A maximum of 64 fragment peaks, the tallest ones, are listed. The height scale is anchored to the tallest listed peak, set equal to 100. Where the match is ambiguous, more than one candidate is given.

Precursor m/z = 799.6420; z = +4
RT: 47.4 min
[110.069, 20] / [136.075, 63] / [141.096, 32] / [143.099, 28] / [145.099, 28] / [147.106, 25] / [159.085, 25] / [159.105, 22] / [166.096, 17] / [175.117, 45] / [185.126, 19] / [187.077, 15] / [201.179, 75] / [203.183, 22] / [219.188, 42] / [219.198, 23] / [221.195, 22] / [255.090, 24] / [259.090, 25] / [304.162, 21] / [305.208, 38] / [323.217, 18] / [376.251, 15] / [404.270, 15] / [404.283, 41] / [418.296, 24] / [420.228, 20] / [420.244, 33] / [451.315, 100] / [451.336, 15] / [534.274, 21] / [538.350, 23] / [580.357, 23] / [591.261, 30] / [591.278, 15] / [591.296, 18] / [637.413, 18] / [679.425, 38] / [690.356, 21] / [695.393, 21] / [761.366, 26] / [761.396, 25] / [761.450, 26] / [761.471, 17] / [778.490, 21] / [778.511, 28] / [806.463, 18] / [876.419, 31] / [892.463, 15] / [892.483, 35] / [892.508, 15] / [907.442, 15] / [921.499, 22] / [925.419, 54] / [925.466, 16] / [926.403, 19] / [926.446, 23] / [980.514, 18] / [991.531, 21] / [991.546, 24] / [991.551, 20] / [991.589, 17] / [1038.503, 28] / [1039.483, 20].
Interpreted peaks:
m/z 175.12: y1
m/z 304.16: y2
m/z 591.28: y5
m/z 761.37: y7
m/z 876.42: y8
m/z 1039.48: y9
m/z 420.24: b1
m/z 534.27: b2
m/z 925.42: b5
m/z 1038.50: b6
m/z 921.50: int. PEK[+304.2054]FD
m/z 136.08: imm Y
Ranking:
  [+304.2054]-DNFEDLPEK[+304.2054]FDVVYDAVGETER (prob. 90%)
Elemental formula: C128[13C]14H215N33[15N]2O48 | Mass error: -15.0 ppm | Matched intensity: 22% | Measured neutral mass: 3194.539 Da

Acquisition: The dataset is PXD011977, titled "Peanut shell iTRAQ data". Sample species: Arachis hypogaea. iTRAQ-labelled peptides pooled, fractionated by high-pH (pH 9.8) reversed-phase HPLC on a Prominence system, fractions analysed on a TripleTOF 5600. Enzyme: trypsin. MS instrument: TripleTOF 5600.